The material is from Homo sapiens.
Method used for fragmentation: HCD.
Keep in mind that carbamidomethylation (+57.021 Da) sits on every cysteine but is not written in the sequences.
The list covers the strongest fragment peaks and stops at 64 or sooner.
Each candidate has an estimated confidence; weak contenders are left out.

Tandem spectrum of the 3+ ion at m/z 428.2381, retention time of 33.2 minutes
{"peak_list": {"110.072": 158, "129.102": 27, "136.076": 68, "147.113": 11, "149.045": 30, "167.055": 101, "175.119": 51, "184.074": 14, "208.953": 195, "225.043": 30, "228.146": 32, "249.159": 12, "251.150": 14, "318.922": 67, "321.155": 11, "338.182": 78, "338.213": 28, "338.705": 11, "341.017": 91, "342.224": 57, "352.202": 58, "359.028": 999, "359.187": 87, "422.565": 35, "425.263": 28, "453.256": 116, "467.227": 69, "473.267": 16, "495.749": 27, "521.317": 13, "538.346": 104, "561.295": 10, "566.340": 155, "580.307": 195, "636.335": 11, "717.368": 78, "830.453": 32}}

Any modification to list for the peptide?
No.

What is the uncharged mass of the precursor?
1281.692 Da; that is (m/z − 1.00728) times 3.

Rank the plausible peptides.
RAPQLHLEYR (confidence 99%)

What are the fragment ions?
y4 (580.307), H immonium (110.072), b5 (566.340), b4 (453.256), a5 (538.346), y5++ (359.187), y2 (338.182), y5 (717.368), y3 (467.227), Y immonium (136.076), b6++ (352.202), y1 (175.119), precursor-NH3+++ (422.565), b2 (228.146), y6 (830.453), a4 (425.263), b8++ (473.267), y2-NH3 (321.155)